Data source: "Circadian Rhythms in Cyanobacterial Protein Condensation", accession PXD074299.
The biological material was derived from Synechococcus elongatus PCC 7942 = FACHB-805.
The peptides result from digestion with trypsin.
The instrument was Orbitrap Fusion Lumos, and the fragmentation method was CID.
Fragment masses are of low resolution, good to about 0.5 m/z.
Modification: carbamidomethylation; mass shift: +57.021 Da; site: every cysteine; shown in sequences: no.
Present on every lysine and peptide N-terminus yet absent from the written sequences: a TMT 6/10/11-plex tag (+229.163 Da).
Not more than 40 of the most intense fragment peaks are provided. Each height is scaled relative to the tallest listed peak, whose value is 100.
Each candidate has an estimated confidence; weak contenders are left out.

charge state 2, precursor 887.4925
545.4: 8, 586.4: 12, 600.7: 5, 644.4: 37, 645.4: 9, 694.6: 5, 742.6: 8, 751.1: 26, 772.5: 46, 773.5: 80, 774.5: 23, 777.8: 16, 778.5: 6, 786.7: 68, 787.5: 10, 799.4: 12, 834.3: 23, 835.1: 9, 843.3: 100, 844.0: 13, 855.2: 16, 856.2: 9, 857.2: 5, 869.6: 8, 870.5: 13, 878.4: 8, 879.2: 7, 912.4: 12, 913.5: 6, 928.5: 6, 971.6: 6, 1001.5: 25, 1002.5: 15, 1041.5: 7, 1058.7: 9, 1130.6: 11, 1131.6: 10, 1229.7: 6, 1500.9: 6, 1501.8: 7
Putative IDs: {"TTLVEPTSGNTGIALA": "firm, 99%"}
Modifications: only the fixed ones | Theoretical neutral mass: 1772.9723 Da | Mass error: -1.0 ppm | Explained intensity: 35% | Bond coverage: 6 of 15 | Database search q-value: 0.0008 | Protein: Cysteine synthase (Synpcc7942_1466, Q31N73) | Protein positions: 82-97 | Protein's organism: Synechococcus elongatus | Cleavage: one end was not made by the enzyme
Assignments: b(4) = 644.4, b(4) isotope = 645.4, b(5) = 773.5, b(5) isotope = 774.5, b(6) = 870.5, prec-H2O++ = 878.4, b(7) = 971.6, y(11) = 1001.5, y(11) isotope = 1002.5, b(8) = 1058.7, y(12) = 1130.6, y(12) isotope = 1131.6, b(13) = 1500.9